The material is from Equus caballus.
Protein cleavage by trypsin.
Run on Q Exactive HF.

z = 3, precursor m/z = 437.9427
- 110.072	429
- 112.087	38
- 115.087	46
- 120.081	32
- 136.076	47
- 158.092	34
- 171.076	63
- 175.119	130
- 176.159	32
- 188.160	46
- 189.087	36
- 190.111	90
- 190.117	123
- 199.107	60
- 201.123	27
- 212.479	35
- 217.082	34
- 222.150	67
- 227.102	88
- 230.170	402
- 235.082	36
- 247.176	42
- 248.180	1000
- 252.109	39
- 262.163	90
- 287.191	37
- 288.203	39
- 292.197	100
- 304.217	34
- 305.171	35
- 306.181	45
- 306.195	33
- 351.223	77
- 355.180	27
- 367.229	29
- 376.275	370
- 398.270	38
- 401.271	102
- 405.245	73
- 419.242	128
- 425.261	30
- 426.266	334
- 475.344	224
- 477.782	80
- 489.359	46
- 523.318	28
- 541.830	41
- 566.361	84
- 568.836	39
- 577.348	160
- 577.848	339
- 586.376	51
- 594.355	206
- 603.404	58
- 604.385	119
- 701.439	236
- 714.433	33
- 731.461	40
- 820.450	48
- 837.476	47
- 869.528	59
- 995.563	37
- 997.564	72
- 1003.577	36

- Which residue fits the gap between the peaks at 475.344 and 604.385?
  The spacing of 129.041 matches glutamate (E), whose residue mass is 129.043.

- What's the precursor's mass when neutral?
  The calculation (m/z − 1.00728) × 3 returns 1310.806 Da.

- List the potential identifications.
  [TMT6plex]-GRPAPEVK[TMT6plex] - almost certain

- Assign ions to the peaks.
  112.09	imm(R-NH3)
222.15	b2^2+
230.17	tag ion
262.16	b3-NH3^2+
287.19	b1
306.20	b4^2+
351.22	y4^2+
376.28	y1
419.24	b6^2+
426.27	b2-NH3
475.34	y2
523.32	b3-NH3
586.38	y3-H2O
594.36	b4-NH3
604.39	y3
701.44	y4
820.45	b6-NH3
837.48	b6
869.53	y6

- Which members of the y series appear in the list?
  y1, y2, y3, y4 and y6.

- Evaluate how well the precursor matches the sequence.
  m/z (calc) = 437.9431; error = -1.0 ppm.